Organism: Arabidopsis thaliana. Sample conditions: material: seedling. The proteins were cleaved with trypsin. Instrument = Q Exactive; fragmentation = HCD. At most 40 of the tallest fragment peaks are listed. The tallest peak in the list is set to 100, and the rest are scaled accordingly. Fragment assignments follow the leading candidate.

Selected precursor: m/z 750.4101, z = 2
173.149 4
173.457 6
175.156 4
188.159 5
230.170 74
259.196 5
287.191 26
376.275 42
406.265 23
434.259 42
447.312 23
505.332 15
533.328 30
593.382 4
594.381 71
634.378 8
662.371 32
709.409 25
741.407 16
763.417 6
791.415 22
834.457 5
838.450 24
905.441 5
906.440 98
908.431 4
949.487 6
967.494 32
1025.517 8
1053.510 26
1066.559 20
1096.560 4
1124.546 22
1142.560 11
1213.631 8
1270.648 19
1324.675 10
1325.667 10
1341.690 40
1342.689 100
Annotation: 230.170 [whole tag] | 259.196 [a1] | 287.191 [b1] | 376.275 [y1] | 406.265 [a2] | 434.259 [b2] | 447.312 [y2] | 505.332 [a3] | 533.328 [b3] | 594.381 [y3] | 634.378 [a4] | 662.371 [b4] | 709.409 [y4] | 741.407 [prec-H2O 2+] | 763.417 [a5] | 791.415 [b5] | 838.450 [y5] | 906.440 [b6] | 949.487 [y6-H2O] | 967.494 [y6] | 1025.517 [a7] | 1053.510 [b7] | 1066.559 [y7] | 1124.546 [b8] | 1213.631 [y8]
Leading candidate: (tmt)-GFVEEDFAK(tmt) (0.99)
Modifications: a TMT 6/10/11-plex tag on the N-terminus and a TMT 6/10/11-plex tag on K9; Calculated monoisotopic mass: 1498.8073 Da; Precursor mass error: -1.1 ppm; Explained intensity: 75%; Precursor neutral mass: 1498.806 Da; Order not shown by the fragments: none